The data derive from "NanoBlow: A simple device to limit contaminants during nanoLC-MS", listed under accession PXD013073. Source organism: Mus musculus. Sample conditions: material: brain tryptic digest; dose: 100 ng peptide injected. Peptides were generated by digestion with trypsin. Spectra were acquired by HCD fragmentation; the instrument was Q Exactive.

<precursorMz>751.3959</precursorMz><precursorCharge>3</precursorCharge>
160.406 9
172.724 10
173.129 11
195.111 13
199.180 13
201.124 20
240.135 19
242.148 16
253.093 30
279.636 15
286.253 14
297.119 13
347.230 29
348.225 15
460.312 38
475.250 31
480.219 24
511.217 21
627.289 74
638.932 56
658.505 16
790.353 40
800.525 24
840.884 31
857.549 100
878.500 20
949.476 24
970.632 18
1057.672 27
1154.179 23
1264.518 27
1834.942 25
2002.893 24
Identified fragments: 347.230 (y3 +SIK); 460.312 (y4 +L); 800.525 (y7 +NLI); 857.549 (y8 +G); 970.632 (y9 +L); 1057.672 (y10 +S); 253.093 (b2 +DH); 480.219 (b4 +LN); 627.289 (b5 +F); 790.353 (b6 +Y); 1264.518 (b11-H2O); 173.129 (internal-SL-CO); 201.124 (internal-SL)
Likeliest peptide: DHLNFYC(cam)TGSSLGNLILSIK
Match confidence: 0.90
Also possible: nothing close
Modified residues: carbamidomethylation on C7
Chemical formula: C100H158N26O31S
Error: +15.6 ppm
Matched intensity: 53%
Bonds covered: 10 of 19
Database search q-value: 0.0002
Protein match: Rap1 GTPase-activating protein 2 (Rap1gap2, Q5SVL6)
Taxon: Mus musculus